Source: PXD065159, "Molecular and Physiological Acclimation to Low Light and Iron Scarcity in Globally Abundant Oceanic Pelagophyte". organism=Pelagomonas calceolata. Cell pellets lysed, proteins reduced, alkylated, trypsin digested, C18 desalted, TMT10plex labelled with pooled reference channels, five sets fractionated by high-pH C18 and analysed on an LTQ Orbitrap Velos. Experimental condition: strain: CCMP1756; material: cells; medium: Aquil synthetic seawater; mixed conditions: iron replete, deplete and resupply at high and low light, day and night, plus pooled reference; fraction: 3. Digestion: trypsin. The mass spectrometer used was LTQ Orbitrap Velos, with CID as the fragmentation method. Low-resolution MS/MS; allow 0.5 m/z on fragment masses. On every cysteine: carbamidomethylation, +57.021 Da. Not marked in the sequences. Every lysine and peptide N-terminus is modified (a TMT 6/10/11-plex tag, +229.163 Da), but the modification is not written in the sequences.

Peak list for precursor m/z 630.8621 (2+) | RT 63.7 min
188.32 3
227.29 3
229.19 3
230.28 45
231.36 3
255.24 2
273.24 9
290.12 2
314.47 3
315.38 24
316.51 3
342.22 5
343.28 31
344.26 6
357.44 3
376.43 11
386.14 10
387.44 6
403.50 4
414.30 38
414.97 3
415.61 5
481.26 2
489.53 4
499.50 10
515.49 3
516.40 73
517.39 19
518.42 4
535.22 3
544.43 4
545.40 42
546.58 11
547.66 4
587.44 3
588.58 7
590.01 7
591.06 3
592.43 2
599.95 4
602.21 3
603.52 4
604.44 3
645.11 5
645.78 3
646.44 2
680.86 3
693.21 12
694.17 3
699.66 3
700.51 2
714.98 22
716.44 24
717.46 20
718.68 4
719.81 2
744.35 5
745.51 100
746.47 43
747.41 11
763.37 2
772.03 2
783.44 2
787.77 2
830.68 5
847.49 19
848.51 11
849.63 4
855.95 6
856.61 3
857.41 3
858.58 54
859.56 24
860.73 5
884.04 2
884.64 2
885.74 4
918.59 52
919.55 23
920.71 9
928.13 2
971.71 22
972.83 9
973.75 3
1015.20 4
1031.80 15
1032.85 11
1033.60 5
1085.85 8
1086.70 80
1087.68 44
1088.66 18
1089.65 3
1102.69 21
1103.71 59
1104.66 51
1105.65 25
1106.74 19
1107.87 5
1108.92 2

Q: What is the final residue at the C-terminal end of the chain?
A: R, arginine.

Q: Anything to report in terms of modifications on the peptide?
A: No.

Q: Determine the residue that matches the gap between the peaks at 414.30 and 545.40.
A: A difference of 131.10 is observed; it matches methionine (M), residue mass 131.04.

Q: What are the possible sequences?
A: LAMAELLDR (confidence 99%)

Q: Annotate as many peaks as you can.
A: 273.24: y2-NH3, 315.38: a1, 343.28: b1, 414.30: b2, 516.40: y4, 545.40: b3, 546.58: b3 13C, 716.44: y6, 745.51: b5, 746.47: b5 13C, 847.49: y7, 848.51: y7 13C, 858.58: b6, 859.56: b6 13C, 918.59: y8, 919.55: y8 13C, 971.71: b7, 972.83: b7 13C, 1086.70: b8, 1087.68: b8 13C

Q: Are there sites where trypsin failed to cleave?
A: No site was missed.

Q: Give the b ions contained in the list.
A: b1, b2, b3, b5, b6, b7 and b8.

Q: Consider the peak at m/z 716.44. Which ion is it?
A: m/z 716.44: y6, the last 6 residues (AELLDR), charge 1+.

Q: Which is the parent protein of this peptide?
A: Uncharacterized protein (PECAL_3P26160, A0A8J2WXN3), residues 431 to 439.